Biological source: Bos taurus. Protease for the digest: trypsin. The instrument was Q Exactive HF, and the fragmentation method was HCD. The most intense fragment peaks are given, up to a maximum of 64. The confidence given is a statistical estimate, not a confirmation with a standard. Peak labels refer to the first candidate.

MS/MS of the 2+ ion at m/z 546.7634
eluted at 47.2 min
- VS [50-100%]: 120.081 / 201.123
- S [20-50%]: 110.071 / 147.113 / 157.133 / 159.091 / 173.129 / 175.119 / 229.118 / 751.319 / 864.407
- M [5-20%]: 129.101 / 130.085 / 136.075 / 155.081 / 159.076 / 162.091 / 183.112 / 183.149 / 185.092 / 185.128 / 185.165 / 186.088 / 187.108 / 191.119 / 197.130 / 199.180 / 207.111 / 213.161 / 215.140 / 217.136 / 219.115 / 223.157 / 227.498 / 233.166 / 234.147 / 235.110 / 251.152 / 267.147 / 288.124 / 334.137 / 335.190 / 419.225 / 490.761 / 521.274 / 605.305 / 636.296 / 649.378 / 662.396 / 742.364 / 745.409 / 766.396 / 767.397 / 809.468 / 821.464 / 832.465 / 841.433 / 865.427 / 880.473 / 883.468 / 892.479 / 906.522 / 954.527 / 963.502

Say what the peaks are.
147.113: y1 +K, 234.147: y2 +S, 335.190: y3 +T, 521.274: y4 +W, 636.296: y5 +D, 751.319: y6 +D, 864.407: y7 +L, 229.118: b2 +DL, 129.101: y1-H2O, 130.085: y1-NH3, 201.123: a2, 159.091: imm(W)

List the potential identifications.
- DLLDDWTSK (prob. 0.99)
Probably co-isolated: FSAELHLVHWNSAK, charge 3, m/z 546.95; its peaks: 419.225: y4, 605.305: y5, 742.364: y6, 841.433: y7